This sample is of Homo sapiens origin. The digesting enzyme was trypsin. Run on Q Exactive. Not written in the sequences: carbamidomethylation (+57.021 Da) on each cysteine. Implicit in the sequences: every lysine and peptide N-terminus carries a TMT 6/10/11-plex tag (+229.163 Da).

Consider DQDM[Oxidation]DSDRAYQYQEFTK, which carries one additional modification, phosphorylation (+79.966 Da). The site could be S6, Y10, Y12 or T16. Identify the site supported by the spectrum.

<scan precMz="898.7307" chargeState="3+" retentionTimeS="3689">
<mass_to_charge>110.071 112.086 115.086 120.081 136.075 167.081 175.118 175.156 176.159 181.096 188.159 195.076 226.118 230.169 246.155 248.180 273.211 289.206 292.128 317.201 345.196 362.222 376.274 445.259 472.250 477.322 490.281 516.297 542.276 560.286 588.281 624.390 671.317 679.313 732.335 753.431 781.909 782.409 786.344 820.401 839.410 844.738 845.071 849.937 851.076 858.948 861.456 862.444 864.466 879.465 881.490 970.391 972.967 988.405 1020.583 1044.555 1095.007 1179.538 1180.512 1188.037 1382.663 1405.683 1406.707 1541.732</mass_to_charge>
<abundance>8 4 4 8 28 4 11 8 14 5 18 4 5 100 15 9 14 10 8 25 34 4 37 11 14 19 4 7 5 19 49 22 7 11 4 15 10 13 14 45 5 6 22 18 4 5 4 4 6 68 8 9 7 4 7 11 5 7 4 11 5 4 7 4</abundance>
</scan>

Localized to S6: DQDM[Oxidation]DS[Phospho]DRAYQYQEFTK. y10^2 at 781.909 and y9 at 1406.707 will fit S6 but will not fit Y10. S6 accounts for y10^2 at 781.909, y6 at 1044.555 and y9 at 1406.707, which Y12 cannot do. For y2 at 477.322, y3 at 624.390 and y4 at 753.431, S6 gives a match and placement on T16 gives none.

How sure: 90%
Other contenders: DQDM[Oxidation]DSDRAY[Phospho]QYQEFTK, 5%
Labelled peaks under the best match: 112.086 = immonium R-NH3, 120.081 = immonium F, 136.075 = immonium Y, 230.169 = intact tag, 317.201 = a1, 345.196 = b1, 376.274 = y1, 445.259 = a2, 477.322 = y2, 560.286 = a3, 588.281 = b3, 624.390 = y3, 671.317 = b4-CH4SO, 753.431 = y4, 781.909 = y10^2, 782.409 = y10^2 13C, 786.344 = b5-CH4SO, 864.466 = y5-NH3, 881.490 = y5, 1044.555 = y6, 1406.707 = y9